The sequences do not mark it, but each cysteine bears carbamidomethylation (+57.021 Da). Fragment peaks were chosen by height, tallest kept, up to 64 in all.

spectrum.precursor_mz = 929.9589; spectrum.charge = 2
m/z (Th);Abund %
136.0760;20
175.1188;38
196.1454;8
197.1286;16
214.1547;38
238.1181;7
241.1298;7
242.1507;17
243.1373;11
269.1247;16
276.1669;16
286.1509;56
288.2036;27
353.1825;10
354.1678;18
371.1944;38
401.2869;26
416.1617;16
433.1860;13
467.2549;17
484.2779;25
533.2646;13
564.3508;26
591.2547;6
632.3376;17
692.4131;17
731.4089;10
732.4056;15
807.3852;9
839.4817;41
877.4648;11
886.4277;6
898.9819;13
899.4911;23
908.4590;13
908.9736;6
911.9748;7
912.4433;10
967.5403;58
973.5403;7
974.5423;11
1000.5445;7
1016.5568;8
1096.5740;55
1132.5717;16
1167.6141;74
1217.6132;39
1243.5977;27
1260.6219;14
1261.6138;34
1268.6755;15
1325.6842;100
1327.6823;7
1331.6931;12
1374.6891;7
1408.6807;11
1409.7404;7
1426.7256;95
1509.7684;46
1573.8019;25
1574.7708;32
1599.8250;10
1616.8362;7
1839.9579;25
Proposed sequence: NK[Carbamyl]M[Oxidation]TGTAEQFQYILR
Conf.: 0.85
Lower-ranked matches: something unlisted 0.15
Calculated mass: 1857.9043 Da; Mass error: -0.6 ppm; Neutral mass: 1857.903 Da; Stretches of unproven order: N1-K2
What each peak is:
- imm Y, 136.0760
- y1, 175.1188
- b2-17, 269.1247
- b2, 286.1509
- y2, 288.2036
- y3, 401.2869
- b3-17, 416.1617
- b3, 433.1860
- y4, 564.3508
- b5, 591.2547
- y5, 692.4131
- y6, 839.4817
- y7, 967.5403
- y8, 1096.5740
- y9, 1167.6141
- y10, 1268.6755
- y11, 1325.6842
- y12, 1426.7256
- y13-64, 1509.7684

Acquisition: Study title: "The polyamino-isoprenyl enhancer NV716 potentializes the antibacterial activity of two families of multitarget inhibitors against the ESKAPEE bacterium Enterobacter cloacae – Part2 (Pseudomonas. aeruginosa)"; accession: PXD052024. The sample material stems from Pseudomonas aeruginosa BWHPSA046. Conditions of this sample: strain: PAO1; material: total cell lysate; extract: streptavidin enrichment of desthiobiotin-clicked proteins. The peptides result from digestion with trypsin. Spectrometer: Q Exactive Plus. Fragments with a clear isotope pattern were recalculated as singly charged ions.